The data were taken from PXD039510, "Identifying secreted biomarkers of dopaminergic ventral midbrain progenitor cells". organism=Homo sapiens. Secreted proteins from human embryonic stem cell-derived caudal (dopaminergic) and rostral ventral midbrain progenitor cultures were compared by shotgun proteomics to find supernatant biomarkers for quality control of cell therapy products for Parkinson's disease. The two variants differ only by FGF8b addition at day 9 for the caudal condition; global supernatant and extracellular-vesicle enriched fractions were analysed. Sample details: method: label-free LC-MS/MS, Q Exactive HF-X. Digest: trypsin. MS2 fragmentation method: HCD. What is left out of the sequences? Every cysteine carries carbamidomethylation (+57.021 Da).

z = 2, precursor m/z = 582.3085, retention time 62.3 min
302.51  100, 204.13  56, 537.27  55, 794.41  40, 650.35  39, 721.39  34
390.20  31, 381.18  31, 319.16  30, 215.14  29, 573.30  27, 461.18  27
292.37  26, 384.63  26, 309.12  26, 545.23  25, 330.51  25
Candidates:
1. QTNVALFADGK - 0.99
Bonds covered: 6 of 10; From protein: Semaphorin-6D (SEMA6D, Q8NFY4); Residues: 172-182
Fragment assignments: 204.13: y2, 319.16: y3, 390.20: y4, 537.27: y5, 573.30: prec-H2O 2+, 650.35: y6, 721.39: y7